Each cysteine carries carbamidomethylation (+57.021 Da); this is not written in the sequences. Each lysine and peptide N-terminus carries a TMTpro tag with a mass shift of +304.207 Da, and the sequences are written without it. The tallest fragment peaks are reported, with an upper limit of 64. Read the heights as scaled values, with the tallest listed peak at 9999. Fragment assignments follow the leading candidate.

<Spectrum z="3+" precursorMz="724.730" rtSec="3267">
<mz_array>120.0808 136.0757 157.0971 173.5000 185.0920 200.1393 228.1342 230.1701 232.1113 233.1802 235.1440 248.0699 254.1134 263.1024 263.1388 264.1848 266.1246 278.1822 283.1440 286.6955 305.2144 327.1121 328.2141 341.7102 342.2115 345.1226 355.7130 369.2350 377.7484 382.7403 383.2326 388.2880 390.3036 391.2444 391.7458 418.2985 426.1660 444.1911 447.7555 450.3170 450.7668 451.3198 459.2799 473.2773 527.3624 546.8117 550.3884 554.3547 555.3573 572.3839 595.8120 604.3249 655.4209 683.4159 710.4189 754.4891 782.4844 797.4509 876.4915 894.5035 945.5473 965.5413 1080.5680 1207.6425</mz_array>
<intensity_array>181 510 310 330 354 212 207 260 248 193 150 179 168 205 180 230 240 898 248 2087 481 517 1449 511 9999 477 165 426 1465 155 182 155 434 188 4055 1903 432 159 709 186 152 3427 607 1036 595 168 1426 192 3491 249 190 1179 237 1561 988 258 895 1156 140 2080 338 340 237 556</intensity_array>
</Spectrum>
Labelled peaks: y1 +K 451.32, y2 +V 550.39, y3 +C 710.42, y3^2 355.71, y4 +S 797.45, y5 +P 894.50, y5^2 447.76, y6 +A 965.54, y7 +D 1080.57, b1 +L 418.30, b2 +H 555.36, b2^2 278.18, b3 +Q 683.42, b3^2 342.21, b4 +V 782.48, b4^2 391.75, b5 +Y 945.55, b5^2 473.28, b6^2 +F 546.81, b7 +D 1207.64, b7^2 604.32, y5-18 876.49, b4-18^2 382.74, b4-17^2 383.23, b7-17^2 595.81, a1 390.30, a2 527.36, a3 655.42, a4 754.49, PS-28 internal 157.10, PS internal 185.09, QV-28 internal 200.14, QV internal 228.13, VY-28 internal 235.14, SC internal 248.07, FD internal 263.10, VY internal 263.14, HQ internal 266.12, PSC-18 internal 327.11, PSC internal 345.12, YFD internal 426.17, PSCV internal 444.19, immonium F 120.08, immonium Y 136.08, cleaved tag 305.21
Peptide candidates:
1) LHQVYFDAPSCVK | near certain
Modified residues: only the fixed ones | Elemental formula: C87[13C]14H156N20[15N]4O26S | Theoretical neutral mass: 2171.1694 Da | Intensity explained: 82% | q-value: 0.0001 | Species: Rattus norvegicus | Precursor neutral mass: 2171.168 Da | Order taken from the database: none

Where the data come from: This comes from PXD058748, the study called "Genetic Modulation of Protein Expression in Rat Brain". Species of origin: Rattus norvegicus. Conditions of this sample: material: whole brain. Proteolysis was carried out with trypsin. The spectra come from Orbitrap Fusion, and fragmentation was by HCD.